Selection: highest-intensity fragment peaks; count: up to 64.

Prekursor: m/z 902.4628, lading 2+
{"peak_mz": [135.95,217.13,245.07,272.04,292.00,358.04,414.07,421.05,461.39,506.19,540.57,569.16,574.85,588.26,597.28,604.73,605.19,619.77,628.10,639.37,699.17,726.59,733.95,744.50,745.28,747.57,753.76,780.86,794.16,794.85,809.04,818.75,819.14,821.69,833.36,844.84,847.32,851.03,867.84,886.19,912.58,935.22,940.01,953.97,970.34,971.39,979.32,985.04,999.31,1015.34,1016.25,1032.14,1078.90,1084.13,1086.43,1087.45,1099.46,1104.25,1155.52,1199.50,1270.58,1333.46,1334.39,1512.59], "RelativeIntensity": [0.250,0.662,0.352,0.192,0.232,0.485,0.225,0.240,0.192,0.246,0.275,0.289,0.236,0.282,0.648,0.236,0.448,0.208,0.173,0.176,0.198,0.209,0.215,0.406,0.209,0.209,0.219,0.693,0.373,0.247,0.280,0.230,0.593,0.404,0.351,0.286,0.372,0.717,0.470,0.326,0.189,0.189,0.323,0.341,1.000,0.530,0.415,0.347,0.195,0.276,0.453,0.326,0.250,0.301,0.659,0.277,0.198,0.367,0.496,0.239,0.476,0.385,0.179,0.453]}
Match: YQPFLGQPYPINNPR
Conf.: 0.90
Modified residues: none | Error: +0.4 ppm | Matched intensity: 13% | Bond coverage: 4 of 14 | Taxon: Trichodesmium erythraeum | Neutral mass: 1802.911 Da
Ion assignments:
272.04,y2
292.00,b2
970.34,y8
971.39,y8 iso1
1155.52,y10
1512.59,y13

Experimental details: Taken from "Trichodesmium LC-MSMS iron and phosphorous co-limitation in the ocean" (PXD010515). The sample originates from Trichodesmium erythraeum IMS101. Recorded for this sample: strain: IMS101. Peptides were produced with trypsin as the protease. Mass spectrometer used: Orbitrap Fusion. The fragment scans are low resolution (about ±0.5 m/z).